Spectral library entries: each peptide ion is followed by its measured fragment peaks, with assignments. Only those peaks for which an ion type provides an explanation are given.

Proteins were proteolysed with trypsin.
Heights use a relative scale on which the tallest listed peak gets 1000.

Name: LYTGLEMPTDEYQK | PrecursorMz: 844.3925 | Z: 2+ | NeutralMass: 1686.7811
#mz,height,Annotation
249.158,68,a2
277.149,115,b2
378.197,58,b3
401.197,81,int. TGLE
417.204,35,b4-H2O
435.216,166,b4
520.308,188,a5
530.289,43,b5-H2O
548.302,154,b5
567.271,97,y4
649.353,29,a6
659.335,85,b6-H2O
677.346,171,b6
682.294,29,y5
697.818,35,y12-NH3++
734.290,43,int. PTDEYQ
780.385,30,a7
783.343,44,y6
787.859,38,y13++
790.371,84,b7-H2O
808.388,162,b7
880.402,489,y7
1011.438,156,y8
1140.484,132,y9
1411.633,290,y12
1687.775,1000,precursor
P(correct): 99%

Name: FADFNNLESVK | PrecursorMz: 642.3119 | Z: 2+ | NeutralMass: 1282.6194
#mz,height,Annotation
334.132,307,b3
448.179,122,int. ADFN
462.250,352,y4
533.254,263,y9++
575.337,307,y5
633.805,321,precursor-NH3++
689.378,187,y6
803.426,909,y7
950.493,517,y8
1065.516,470,y9
1283.620,1000,precursor
P(correct): 99%